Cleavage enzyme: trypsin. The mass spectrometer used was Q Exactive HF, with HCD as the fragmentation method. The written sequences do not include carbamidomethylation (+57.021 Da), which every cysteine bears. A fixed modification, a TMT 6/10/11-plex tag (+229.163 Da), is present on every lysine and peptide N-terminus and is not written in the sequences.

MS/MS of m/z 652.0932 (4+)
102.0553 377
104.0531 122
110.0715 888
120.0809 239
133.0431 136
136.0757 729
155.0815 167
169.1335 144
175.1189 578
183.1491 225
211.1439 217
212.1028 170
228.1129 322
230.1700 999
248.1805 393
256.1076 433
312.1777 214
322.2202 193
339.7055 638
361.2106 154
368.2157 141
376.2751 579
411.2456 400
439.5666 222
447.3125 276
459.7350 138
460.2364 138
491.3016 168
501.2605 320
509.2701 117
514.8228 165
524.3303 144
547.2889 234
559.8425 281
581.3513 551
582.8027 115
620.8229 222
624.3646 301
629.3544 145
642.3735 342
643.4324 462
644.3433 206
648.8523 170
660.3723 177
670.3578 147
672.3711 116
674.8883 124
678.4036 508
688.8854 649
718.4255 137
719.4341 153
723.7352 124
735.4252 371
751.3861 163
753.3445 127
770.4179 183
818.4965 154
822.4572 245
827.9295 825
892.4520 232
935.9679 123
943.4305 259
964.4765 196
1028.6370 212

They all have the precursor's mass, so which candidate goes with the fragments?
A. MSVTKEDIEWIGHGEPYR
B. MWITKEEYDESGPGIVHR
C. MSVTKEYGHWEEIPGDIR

B fits best. Matched ions (b and y): 2 for A, 21 for B and 2 for C.

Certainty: 99%
Assignments: {"tag ion": 230.17, "H immonium": 110.07, "b9^2": 827.93, "Y immonium": 136.08, "b7^2": 688.89, "y6^2": 339.71, "y1": 175.12, "y5": 581.35, "y6": 678.40, "y3": 411.25, "E immonium": 102.06, "y7": 735.43, "b6^2": 624.36, "b5^2": 559.84, "y8": 822.46, "b2": 547.29, "b10^2": 892.45, "y2": 312.18, "b12^2": 964.48, "b8^2": 770.42, "b3": 660.37, "GPG internal": 212.10, "GP internal": 155.08, "b1": 361.21, "y4": 524.33, "y7^2": 368.22, "b11^2": 935.97, "M immonium": 104.05}